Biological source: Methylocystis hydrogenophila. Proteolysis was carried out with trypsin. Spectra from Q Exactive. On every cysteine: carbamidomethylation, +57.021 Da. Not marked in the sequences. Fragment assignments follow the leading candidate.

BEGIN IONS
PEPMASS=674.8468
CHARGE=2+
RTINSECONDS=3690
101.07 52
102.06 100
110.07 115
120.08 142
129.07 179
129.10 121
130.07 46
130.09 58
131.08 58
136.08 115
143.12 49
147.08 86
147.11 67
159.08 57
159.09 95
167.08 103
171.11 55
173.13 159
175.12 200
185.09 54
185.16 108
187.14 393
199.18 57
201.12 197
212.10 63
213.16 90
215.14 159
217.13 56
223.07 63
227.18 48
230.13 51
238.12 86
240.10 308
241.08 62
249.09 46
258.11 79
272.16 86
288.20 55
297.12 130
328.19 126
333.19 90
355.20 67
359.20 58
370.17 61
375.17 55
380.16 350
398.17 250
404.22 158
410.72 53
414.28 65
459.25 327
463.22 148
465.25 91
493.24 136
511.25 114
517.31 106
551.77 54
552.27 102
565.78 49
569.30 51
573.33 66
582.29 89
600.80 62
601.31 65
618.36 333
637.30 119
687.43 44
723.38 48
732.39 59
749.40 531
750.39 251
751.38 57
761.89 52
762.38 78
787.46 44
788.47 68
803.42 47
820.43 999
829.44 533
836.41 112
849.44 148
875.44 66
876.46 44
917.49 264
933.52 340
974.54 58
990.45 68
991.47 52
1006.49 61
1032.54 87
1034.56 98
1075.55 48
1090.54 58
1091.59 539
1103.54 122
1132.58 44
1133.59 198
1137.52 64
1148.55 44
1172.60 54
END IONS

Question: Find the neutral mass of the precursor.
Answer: Result 1347.679 Da; calc: (m/z − 1.00728) × 2.

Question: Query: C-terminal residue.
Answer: Arginine, i.e. R.

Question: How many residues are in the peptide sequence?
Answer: 13 residues in total.

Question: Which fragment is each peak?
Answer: 101.07: imm(Q); 102.06: a1; 175.12: y1; 240.10: b2-18; 241.08: b2-17; 258.11: b2; 272.16: internal GTL; 297.12: b3-18; 333.19: y3; 398.17: b4-18; 404.22: y4; 410.72: y8^2+; 511.25: b5-18; 517.31: y5; 582.29: b6-18; 618.36: y6; 749.40: y7; 820.43: y8; 933.52: y9; 1034.56: y10; 1091.59: y11; 1103.54: b11

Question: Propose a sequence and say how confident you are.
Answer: EQGTLAMTLASAR (0.99)